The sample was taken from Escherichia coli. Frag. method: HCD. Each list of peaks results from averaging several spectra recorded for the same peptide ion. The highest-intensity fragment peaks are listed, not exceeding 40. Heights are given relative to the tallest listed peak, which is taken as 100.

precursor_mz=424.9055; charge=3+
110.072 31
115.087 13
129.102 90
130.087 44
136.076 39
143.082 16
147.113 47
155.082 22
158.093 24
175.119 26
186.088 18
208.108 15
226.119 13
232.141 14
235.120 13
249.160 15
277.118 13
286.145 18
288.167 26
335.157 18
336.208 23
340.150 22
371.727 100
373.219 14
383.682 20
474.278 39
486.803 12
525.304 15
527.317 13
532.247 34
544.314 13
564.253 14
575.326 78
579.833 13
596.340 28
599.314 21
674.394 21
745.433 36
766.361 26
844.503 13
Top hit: NADKVAVTGNKR (secure, 99%)
Modifications: none
Elemental formula: C52H93N19O18
Monoisotopic mass: 1271.6946 Da
Source protein: Large ribosomal subunit protein uL13 (rplM, P0AA10)
Protein positions: 58-69
Assignments: y1 (175.12), y4 (474.28), y5 (575.33), y5++ (288.17), y6 (674.39), y7 (745.43), y7++ (373.22), y8 (844.50), y9++ (486.80), y10++ (544.31), y11++ (579.83), b2 (186.09), b6 (599.31), a2 (158.09)